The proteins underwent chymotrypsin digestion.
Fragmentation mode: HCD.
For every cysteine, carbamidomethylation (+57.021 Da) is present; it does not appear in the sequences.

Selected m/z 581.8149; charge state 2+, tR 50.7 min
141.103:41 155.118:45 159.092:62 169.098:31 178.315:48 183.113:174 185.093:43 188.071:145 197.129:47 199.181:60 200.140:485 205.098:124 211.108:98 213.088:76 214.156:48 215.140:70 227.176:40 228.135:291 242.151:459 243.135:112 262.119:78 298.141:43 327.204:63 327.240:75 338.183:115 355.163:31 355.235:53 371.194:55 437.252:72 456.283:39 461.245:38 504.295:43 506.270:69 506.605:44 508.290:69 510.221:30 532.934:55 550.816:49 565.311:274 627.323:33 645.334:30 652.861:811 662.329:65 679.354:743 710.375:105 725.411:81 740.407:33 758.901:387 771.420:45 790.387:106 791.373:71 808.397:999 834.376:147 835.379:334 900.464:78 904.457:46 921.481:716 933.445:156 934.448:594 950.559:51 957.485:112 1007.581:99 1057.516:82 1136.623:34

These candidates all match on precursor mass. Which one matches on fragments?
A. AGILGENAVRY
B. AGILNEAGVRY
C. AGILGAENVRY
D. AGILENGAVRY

AGILENGAVRY (D).

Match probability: 99%
Labelled peaks:
214.156	a3
242.151	b3
327.240	a4
338.183	y2
355.235	b4
437.252	y3
461.245	y8^2+
508.290	y4
565.311	y5
662.329	y6-NH3
679.354	y6
790.387	y7-H2O
791.373	y7-NH3
808.397	y7
904.457	y8-NH3
921.481	y8
Likely co-fragmented peptide: LNPDPAEGPKPRPAVW [z=3] - y1 205.098, b2 228.135, y6 725.411, y8 950.559, y9 1007.581, y10 1136.623